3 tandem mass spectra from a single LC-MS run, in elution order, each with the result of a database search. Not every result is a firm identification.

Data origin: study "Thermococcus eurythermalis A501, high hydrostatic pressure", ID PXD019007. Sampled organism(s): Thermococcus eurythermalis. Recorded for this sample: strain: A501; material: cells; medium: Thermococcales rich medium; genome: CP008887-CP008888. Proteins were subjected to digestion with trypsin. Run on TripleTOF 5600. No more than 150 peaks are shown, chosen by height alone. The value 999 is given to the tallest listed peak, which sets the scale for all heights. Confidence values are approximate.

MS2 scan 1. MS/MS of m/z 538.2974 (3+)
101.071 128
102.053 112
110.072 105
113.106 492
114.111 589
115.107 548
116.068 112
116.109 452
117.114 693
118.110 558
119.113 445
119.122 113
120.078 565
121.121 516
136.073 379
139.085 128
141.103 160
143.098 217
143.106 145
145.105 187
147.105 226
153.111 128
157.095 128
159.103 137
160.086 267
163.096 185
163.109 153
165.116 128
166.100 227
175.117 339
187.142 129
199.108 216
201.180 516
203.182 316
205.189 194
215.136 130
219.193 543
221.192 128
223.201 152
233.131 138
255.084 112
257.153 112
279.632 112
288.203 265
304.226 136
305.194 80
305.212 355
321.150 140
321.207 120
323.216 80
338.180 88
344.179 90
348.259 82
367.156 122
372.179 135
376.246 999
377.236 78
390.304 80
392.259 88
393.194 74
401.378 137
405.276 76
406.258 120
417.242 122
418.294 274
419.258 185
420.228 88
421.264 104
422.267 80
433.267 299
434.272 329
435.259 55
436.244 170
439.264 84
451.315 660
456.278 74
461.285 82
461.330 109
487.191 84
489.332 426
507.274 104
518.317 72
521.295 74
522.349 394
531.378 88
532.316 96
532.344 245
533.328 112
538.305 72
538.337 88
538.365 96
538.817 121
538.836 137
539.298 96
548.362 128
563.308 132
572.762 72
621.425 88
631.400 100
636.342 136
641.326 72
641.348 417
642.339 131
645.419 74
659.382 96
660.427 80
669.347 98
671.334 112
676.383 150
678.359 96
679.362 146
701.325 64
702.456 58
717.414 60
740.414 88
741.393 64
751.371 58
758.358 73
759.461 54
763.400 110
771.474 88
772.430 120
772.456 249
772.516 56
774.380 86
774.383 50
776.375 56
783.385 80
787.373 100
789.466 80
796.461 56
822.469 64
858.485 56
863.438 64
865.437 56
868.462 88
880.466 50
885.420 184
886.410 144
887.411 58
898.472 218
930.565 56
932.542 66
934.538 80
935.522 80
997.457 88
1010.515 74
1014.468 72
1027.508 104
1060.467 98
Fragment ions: y1 175.12; y2 338.18; y5 641.35; y6 740.41; y8 898.47; y9 1027.51; b1 376.25; b2 489.33; b5 772.46; y2-NH3 321.15; y8-H2O 880.47; a1 348.26; a2 461.33; p+++ 538.31; imm Y 136.07; intact tag 305.21; tag reporter 113.11; tag reporter 114.11; tag reporter 115.11; tag reporter 116.11; tag reporter 117.11; tag reporter 118.11; tag reporter 119.11; tag reporter 119.12; tag reporter 121.12
Sequence: (itraq8)-AIPEGTVGVFYR 85%
Modified residues: an iTRAQ 8-plex tag on the N-terminus | Cleavages seen: 9 of 11

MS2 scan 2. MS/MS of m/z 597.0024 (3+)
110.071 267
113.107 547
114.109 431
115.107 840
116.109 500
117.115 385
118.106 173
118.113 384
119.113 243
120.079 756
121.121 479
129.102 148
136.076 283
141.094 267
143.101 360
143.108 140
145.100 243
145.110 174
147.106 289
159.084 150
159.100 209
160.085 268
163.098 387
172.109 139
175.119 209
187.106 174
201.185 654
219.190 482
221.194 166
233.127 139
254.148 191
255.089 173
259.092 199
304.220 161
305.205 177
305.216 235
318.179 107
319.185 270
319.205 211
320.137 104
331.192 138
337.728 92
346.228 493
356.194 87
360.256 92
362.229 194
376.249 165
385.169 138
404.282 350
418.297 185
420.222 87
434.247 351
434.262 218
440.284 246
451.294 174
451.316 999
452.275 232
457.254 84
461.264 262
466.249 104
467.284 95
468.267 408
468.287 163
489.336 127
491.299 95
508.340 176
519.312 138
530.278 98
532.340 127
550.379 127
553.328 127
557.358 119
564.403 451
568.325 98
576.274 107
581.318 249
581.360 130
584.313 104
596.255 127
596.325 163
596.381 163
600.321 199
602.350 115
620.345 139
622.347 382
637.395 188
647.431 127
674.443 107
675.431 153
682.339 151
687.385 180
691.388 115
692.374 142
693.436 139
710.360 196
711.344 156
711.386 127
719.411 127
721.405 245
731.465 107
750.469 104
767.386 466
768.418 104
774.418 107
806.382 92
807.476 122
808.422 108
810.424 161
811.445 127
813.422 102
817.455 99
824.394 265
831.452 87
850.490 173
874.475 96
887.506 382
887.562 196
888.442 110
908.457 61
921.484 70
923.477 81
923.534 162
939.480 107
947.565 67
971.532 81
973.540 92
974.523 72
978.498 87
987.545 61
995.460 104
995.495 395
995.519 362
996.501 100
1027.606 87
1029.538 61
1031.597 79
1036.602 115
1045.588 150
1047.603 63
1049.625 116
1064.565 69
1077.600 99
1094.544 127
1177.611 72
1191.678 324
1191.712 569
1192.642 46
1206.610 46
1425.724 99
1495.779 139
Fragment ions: none
Sequence: no reliable match

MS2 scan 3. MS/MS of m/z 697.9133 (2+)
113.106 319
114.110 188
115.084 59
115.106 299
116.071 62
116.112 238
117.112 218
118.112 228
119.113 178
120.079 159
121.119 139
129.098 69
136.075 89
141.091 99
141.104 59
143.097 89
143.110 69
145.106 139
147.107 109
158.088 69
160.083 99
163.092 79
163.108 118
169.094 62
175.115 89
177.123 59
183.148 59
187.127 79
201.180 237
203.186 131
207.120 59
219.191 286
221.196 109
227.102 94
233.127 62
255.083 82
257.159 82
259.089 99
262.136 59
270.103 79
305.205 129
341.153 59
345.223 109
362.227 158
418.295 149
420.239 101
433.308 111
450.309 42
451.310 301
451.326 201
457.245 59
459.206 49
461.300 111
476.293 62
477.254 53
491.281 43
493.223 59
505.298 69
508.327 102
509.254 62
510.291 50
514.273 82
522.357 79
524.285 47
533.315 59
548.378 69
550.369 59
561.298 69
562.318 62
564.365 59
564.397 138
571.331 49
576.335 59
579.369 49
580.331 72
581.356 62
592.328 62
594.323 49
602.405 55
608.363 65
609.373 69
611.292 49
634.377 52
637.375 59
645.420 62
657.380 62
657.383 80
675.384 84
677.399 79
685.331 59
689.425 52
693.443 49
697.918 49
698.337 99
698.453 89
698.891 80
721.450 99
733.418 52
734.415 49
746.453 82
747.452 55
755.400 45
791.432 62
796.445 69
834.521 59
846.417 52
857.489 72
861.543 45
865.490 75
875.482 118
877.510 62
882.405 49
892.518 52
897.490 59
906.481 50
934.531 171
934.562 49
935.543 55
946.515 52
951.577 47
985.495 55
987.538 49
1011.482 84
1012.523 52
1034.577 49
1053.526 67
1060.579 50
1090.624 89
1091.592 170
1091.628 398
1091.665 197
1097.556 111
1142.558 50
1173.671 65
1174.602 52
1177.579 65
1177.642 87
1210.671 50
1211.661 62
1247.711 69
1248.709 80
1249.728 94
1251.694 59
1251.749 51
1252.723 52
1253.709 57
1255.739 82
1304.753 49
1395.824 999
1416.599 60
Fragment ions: y1 175.12; y3 345.22; y5 561.30; y8 934.53; b1 362.23; b2 461.30; b3 608.36; b4 721.45; b5 834.52; y1-NH3 158.09; y2-NH3 257.16; y4-NH3 457.25; a2 433.31; p++ 697.92; tag reporter 113.11; tag reporter 114.11; tag reporter 115.11; tag reporter 116.11; tag reporter 117.11; tag reporter 118.11; tag reporter 119.11; tag reporter 121.12; y8 iso1 935.54
Sequence: (itraq8)-GVFLISEAVR 85%
Modified residues: an iTRAQ 8-plex tag on the N-terminus | Cleavages seen: 7 of 9